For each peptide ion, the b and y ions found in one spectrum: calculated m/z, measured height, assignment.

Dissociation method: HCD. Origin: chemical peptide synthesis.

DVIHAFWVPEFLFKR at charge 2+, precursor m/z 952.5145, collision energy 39
175.119:79 <y1>;
215.103:25 <b2>;
303.214:8 <y2>;
328.187:6 <b3>;
450.282:6 <y3>;
465.246:77 <b4>;
536.283:50 <b5>;
563.366:5 <y4>;
683.351:18 <b6>;
710.435:29 <y5>;
869.430:5 <b7>;
936.530:100 <y7>;
968.499:5 <b8>;
1035.599:40 <y8>;
1221.678:50 <y9>;
1368.746:82 <y10>;
1439.783:64 <y11>;
1576.842:14 <y12>

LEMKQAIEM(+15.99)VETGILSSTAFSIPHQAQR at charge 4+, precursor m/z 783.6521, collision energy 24
175.119:16 <y1>;
243.134:53 <b2>;
425.238:5 <y7^2+>;
472.250:11 <b8^2+>;
502.273:5 <y4>;
545.767:37 <b9^2+>;
577.807:5 <y10^2+>;
595.301:32 <b10^2+>;
628.331:16 <y11^2+>;
630.328:11 <b5>;
648.338:11 <y18^3+>;
659.823:21 <b11^2+>;
671.847:21 <y12^2+>;
701.365:16 <b6>;
710.347:11 <b12^2+>;
715.363:79 <y13^2+>;
730.372:16 <y20^3+>;
736.385:95 <y6>;
738.857:16 <b13^2+>;
771.905:100 <y14^2+>;
773.386:16 <y21^3+>;
795.399:21 <b14^2+>;
814.449:21 <b7>;
828.447:37 <y15^2+>;
849.469:5 <y7>;
851.941:11 <b15^2+>;
856.958:63 <y16^2+>;
877.446:5 <y24^3+>;
895.457:11 <b16^2+>;
907.481:63 <y17^2+>;
936.501:26 <y8>;
943.492:21 <b8>;
963.825:11 <y26^3+>;
972.003:47 <y18^2+>;
1006.839:5 <y27^3+>;
1021.537:26 <y19^2+>;
1025.016:5 <b19^2+>;
1083.569:16 <y9>;
1090.527:11 <b9>;
1189.596:11 <b10>

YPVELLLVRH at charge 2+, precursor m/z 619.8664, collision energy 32
156.077:63 <y1>;
261.123:41 <b2>;
360.192:18 <b3>;
411.246:13 <y3>;
489.234:32 <b4>;
524.330:29 <y4>;
538.335:76 <y9^2+>;
637.414:35 <y5>;
750.498:56 <y6>;
879.541:100 <y7>;
978.609:61 <y8>

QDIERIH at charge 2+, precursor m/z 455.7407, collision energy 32
156.077:100 <y1>;
244.093:14 <b2>;
321.664:13 <b5^2+>;
334.198:27 <y5^2+>;
378.206:47 <b6^2+>;
425.262:28 <y3>;
554.305:65 <y4>;
642.321:17 <b5>;
667.389:55 <y5>;
782.416:51 <y6>

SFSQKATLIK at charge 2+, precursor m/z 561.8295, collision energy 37
147.113:100 <y1>;
235.108:76 <b2>;
260.197:41 <y2>;
322.140:13 <b3>;
337.234:2 <y6^2+>;
373.281:11 <y3>;
375.693:1 <b7^2+>;
401.263:1 <y7^2+>;
444.779:27 <y8^2+>;
450.198:6 <b4>;
474.329:25 <y4>;
518.313:12 <y9^2+>;
545.366:44 <y5>;
578.293:7 <b5>;
649.330:17 <b6>;
673.461:44 <y6>;
750.378:29 <b7>;
801.519:12 <y7>;
863.462:20 <b8>;
888.551:59 <y8>;
976.546:2 <b9>

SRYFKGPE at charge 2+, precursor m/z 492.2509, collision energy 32
148.060:3 <y1>;
244.140:15 <b2>;
245.113:97 <y2>;
302.135:44 <y3>;
370.198:7 <b6^2+>;
407.204:8 <b3>;
418.724:20 <b7^2+>;
430.230:11 <y4>;
448.735:1 <y7^2+>;
554.272:21 <b4>;
577.298:5 <y5>;
682.367:100 <b5>;
739.389:50 <b6>

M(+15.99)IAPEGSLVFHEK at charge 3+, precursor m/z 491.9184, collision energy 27
147.113:11 <y1>;
207.111:2 <y3^2+>;
261.127:29 <b2>;
276.155:9 <y2>;
280.645:4 <y4^2+>;
330.179:13 <y5^2+>;
332.164:35 <b3>;
386.721:13 <y6^2+>;
413.214:20 <y3>;
430.237:4 <y7^2+>;
458.748:5 <y8^2+>;
523.269:4 <y9^2+>;
558.259:3 <b5>;
560.283:59 <y4>;
571.796:100 <y10^2+>;
607.314:73 <y11^2+>;
615.281:5 <b6>;
659.351:46 <y5>;
663.856:3 <y12^2+>;
702.313:15 <b7>;
772.435:15 <y6>;
815.397:7 <b8>;
859.467:4 <y7>;
914.465:2 <b9>;
916.489:17 <y8>;
1045.531:8 <y9>;
1142.584:2 <y10>